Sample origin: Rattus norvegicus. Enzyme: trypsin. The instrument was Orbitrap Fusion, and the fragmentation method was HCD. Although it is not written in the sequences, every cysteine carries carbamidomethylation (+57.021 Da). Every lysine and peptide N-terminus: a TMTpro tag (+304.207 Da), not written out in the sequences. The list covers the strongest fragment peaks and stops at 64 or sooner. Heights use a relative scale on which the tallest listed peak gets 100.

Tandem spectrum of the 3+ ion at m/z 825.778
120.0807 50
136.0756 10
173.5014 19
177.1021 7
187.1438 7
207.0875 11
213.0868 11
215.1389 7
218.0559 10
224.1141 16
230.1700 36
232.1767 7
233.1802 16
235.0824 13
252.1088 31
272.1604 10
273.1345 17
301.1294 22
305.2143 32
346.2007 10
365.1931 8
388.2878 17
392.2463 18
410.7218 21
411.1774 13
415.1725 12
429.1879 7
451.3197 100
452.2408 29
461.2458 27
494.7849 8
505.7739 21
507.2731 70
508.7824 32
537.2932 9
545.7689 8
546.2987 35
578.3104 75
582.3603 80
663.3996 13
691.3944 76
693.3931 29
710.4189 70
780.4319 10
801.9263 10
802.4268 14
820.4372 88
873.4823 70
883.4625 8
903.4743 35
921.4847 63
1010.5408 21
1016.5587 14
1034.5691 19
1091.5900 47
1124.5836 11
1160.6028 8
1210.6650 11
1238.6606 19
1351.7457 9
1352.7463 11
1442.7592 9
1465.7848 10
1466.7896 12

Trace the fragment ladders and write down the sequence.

For precursor m/z 825.778 and charge 3+: neutral mass 2474.312 Da.

The y series goes from the C-terminus, and its starting value is water plus a proton (19.018):
y1 451.3197: +432.3019 = K(+304.21)
y2 582.3603: +131.0406 = M
y3 710.4189: +128.0586 = Q
y4 873.4823: +163.0634 = Y
y5 1010.5408: +137.0585 = H
y6 1124.5836: +114.0428 = N
Beyond the last y ion, up to the whole peptide (MH+): 1350.74 = an unresolved gap

b series, read from the N-terminus, beginning at a proton (1.007):
b1 392.2463: +391.2390 = S with the terminal +304.21
b2 507.2731: +115.0268 = D
b3 578.3104: +71.0373 = A
b4 691.3944: +113.0840 = L/I
b5 820.4372: +129.0428 = E
b6 921.4847: +101.0475 = T
b7 1034.5691: +113.0844 = L/I
b8 1091.5900: +57.0209 = G
b9 1238.6606: +147.0706 = F
b10 1351.7457: +113.0851 = L/I
b11 1465.7848: +114.0391 = N

The matched peptide is SDALETLGFLNHYQMK, calculated mass 2474.312 Da. Telling L from I takes more than these masses.

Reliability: secure, 99%
Peaks accounted for: 451.3197 = y1, 820.4372 = b5, 582.3603 = y2, 691.3944 = b4, 578.3104 = b3, 873.4823 = y4, 710.4189 = y3, 507.2731 = b2, 921.4847 = b6, 120.0807 = imm F, 1091.5900 = b8, 903.4743 = b6-H2O, 305.2143 = cleaved tag, 252.1088 = internal NH, 693.3931 = y3-NH3, 301.1294 = internal HY, 1010.5408 = y5, 505.7739 = y5^2+, 1034.5691 = b7, 1238.6606 = b9, 392.2463 = b1, 273.1345 = internal HY-CO, 224.1141 = internal NH-CO, 802.4268 = b5-H2O, 1016.5587 = b7-H2O, 663.3996 = a4, 1466.7896 = b11 isotope, 415.1725 = internal NHY, 1210.6650 = a9, 1352.7463 = b10 isotope, 1124.5836 = y6, 801.9263 = b12^2+, 1465.7848 = b11, 136.0756 = imm Y, 272.1604 = internal TLG, 1351.7457 = b10, 883.4625 = b13^2+, 365.1931 = internal LNH, 215.1389 = internal TL, 429.1879 = internal HYQ, 187.1438 = internal TL-CO